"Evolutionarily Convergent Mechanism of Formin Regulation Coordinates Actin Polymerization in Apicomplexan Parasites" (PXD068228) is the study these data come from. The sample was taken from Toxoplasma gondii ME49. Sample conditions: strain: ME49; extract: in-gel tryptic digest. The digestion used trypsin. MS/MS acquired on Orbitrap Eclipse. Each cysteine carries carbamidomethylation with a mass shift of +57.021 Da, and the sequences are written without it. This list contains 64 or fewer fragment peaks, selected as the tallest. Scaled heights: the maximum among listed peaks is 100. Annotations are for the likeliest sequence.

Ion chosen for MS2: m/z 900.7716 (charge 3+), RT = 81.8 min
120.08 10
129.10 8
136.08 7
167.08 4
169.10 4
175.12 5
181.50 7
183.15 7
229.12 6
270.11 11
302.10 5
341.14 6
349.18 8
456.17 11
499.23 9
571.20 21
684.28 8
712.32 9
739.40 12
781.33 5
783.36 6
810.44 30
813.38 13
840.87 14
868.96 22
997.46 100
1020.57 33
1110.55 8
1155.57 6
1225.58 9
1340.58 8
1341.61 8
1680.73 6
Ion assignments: 120.08 imm(F), 169.10 internal PA, 175.12 y1, 229.12 internal DL, 270.11 internal PGD, 302.10 internal DAD, 349.18 y3, 456.17 internal PGDAD, 499.23 y9++, 571.20 internal PGDADD, 712.32 y6, 739.40 b7, 810.44 b8, 813.38 y7, 840.87 y16++, 997.46 y9, 1020.57 b10, 1110.55 y10, 1225.58 y11, 1680.73 y16
What it could be:
#1 KEAEPALAPLPGDADDLPSTFTDSSR (0.90)
Modifications: none
Elemental formula: C116H182N30O44
Bonds covered: 10 of 25
Protein's organism: Toxoplasma gondii
Neutral mass: 2699.293 Da